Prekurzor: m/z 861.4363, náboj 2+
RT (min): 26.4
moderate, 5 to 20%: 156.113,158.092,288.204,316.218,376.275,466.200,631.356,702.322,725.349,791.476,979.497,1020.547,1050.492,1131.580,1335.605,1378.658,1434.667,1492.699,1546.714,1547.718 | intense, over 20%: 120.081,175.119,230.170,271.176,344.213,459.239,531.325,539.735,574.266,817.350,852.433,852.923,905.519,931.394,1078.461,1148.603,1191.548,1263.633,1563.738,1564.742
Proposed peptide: [TMT6plex]-NDDQDNFISGVLR, 0.99
Modified residues: a TMT 6/10/11-plex tag on the N-terminus | Formula: C70[13C]4H117N20[15N]O26 | Mass error: -0.2 ppm | Cleavages seen: 11 of 12 | Neutral mass: 1720.858 Da | Order not shown by the fragments: S9-G10
Fragment matches: b3 at 574.266, y8 at 905.519, y1 at 175.119, precursor-NH3 2+ at 852.923, tag ion at 230.170, y10 at 1148.603, b5 at 817.350, b2 at 459.239, b7 at 1078.461, F immonium at 120.081, y11 at 1263.633, b6 at 931.394, precursor-H2O 2+ at 852.433, y2-NH3 at 271.176, b1 at 344.213, b8 at 1191.548, y5 at 531.325, y12 at 1378.658, b10 at 1335.605, y1-NH3 at 158.092, b4 at 702.322, y7 at 791.476, y10-NH3 at 1131.580, y9 at 1020.547, a1 at 316.218, b11 at 1434.667, y2 at 288.204

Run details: Sample species: Gallus gallus. Sample conditions: strain: specific-pathogen-free chicken; material: bursa of Fabricius; fraction: 5. Enzymatic digestion was performed using trypsin. The spectra come from Q Exactive Plus, and fragmentation was by HCD.